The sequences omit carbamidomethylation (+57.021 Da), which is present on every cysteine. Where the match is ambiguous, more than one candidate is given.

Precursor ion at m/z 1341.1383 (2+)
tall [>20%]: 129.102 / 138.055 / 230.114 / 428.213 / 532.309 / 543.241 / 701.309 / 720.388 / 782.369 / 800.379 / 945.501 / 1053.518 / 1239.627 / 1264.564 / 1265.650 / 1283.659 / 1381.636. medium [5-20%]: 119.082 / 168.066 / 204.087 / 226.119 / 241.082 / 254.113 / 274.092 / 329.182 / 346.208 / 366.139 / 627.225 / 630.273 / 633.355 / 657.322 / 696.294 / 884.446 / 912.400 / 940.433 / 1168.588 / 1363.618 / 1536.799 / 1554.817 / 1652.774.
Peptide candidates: no peptide assigned

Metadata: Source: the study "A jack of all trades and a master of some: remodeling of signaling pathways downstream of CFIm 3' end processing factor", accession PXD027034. Species sampled: Homo sapiens. Conditions of this sample: material: cultured cells (cell line). Spectra were acquired on Q Exactive HF.